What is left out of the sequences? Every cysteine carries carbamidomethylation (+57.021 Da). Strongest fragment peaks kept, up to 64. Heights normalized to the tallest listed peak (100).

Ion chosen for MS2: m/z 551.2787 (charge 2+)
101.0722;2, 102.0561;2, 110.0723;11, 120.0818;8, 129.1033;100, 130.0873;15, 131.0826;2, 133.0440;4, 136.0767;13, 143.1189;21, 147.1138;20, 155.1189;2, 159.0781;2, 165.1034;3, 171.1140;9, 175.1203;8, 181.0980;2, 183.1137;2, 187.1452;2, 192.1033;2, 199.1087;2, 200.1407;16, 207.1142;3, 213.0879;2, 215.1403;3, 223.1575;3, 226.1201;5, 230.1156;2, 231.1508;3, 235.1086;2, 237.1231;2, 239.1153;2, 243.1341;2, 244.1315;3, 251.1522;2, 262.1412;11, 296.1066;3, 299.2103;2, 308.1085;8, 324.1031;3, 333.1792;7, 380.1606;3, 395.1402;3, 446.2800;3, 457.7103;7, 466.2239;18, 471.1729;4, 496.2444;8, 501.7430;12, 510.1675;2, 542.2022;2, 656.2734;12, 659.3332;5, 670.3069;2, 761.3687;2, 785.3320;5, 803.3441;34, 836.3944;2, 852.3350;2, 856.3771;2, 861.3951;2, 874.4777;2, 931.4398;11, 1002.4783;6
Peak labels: immonium F = 120.08; y1-H2O = 129.10; y1-NH3 = 130.09; immonium C(cam) = 133.04; immonium Y = 136.08; a2 = 143.12; y1 = 147.11; b2 = 171.11; int AK = 200.14; int YA-CO = 207.11; int YA = 235.11; y2-H2O = 244.13; y2 = 262.14; int CY-CO = 296.11; b3 = 299.21; int FC = 308.11; int CY = 324.10; y3 = 333.18; int CYA = 395.14; b4 = 446.28; y7-NH3^2 = 457.71; y7^2 = 466.22; int FCY = 471.17; y4 = 496.24; y8^2 = 501.74; int CYAD = 510.17; y5 = 656.27; y6-H2O = 785.33; y6 = 803.34; y7 = 931.44; y8 = 1002.48
Interpretation: VAKFCYADK [99%]
Molecular formula: C50H76N12O14S | Theoretical neutral mass: 1100.5325 Da | Mass error: +9.4 ppm | Intensity explained: 81% | Cleavages seen: 8 of 8 | Observed mass: 1100.543 Da

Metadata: Sampled organism(s): Homo sapiens. Sample details: method: Q Exactive, LC-MS/MS. Enzyme used for proteolysis: trypsin. Peptides were fragmented with HCD.